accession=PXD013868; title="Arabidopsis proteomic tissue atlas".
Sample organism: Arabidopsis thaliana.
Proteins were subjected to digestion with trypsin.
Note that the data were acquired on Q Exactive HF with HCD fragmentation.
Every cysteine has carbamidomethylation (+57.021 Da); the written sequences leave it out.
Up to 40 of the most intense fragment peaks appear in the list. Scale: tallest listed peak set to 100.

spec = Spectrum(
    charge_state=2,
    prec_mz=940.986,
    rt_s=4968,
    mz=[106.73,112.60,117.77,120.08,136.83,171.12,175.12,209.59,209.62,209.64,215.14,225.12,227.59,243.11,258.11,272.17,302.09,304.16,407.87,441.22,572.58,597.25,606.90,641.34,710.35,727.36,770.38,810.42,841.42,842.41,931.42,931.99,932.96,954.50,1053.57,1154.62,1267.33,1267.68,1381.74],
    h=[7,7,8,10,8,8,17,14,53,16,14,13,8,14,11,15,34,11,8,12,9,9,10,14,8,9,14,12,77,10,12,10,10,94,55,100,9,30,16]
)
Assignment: ELEQNLTVIAETVHER 99%
Molecular formula: C80H133N23O29
Bonds covered: 11 of 15
Order not fixed by the main ion series: E1-Q4, T12-V13
Annotation: 175.12: y1, 215.14: a2, 225.12: b2-18, 243.11: internal QN, 258.11: internal EQ, 304.16: y2, 441.22: y3, 597.25: b5-17, 641.34: y5, 727.36: b6, 770.38: y6, 841.42: y7, 931.99: precursor-18^2, 954.50: y8, 1053.57: y9, 1154.62: y10, 1267.68: y11, 1381.74: y12